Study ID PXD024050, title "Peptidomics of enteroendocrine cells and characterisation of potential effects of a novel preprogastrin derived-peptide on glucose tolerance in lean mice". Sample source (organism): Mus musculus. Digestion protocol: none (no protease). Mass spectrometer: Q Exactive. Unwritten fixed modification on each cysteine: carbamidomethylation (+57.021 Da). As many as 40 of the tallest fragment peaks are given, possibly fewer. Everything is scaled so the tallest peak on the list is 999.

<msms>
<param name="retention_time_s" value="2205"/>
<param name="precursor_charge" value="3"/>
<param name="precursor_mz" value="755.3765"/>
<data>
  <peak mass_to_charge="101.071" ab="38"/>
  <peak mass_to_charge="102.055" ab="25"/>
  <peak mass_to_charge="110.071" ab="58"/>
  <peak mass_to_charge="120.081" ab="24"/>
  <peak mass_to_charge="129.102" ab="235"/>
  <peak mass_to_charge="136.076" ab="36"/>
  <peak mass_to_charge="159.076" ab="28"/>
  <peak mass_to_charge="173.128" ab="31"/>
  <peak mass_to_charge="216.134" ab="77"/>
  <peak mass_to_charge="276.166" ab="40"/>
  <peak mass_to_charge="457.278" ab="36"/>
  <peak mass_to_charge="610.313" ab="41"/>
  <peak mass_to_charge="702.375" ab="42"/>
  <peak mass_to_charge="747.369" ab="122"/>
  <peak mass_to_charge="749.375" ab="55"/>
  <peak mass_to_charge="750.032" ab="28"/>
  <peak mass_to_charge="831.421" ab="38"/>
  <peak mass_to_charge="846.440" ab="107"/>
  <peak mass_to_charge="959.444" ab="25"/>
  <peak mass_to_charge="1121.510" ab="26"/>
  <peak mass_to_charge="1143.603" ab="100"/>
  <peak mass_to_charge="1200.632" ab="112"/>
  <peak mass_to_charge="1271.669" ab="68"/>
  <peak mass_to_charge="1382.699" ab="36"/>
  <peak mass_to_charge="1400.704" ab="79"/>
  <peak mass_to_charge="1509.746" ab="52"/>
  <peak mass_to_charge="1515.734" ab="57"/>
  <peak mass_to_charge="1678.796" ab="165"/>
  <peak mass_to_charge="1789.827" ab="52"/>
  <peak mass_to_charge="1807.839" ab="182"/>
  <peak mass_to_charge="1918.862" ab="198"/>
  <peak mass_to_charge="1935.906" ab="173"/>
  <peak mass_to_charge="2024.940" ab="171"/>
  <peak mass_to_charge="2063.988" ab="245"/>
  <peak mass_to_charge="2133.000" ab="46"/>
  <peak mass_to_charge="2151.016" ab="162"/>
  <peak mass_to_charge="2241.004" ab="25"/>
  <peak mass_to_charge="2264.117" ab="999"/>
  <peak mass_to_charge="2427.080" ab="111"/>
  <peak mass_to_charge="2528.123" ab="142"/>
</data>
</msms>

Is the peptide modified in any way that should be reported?
No, nothing to report.

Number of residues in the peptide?
19 residues.

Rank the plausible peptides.
ISKQEYDEAGPSIVHRKCF
Match confidence: near certain, 99%
Alternatives: none close

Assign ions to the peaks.
101.071: imm. Q; 102.055: imm. E; 110.071: imm. H; 120.081: imm. F; 136.076: imm. Y; 173.128: a2; 216.134: int SK; 457.278: b4; 610.313: y4; 747.369: y5; 749.375: b6; 846.440: y6; 959.444: y16-H2O++; 1121.510: b10; 1143.603: y9; 1200.632: y10; 1271.669: y11; 1382.699: y12-H2O; 1400.704: y12; 1515.734: y13; 1678.796: y14; 1789.827: y15-H2O; 1807.839: y15; 1918.862: y16-NH3; 1935.906: y16; 2063.988: y17; 2133.000: y18-H2O; 2151.016: y18; 2264.117: parent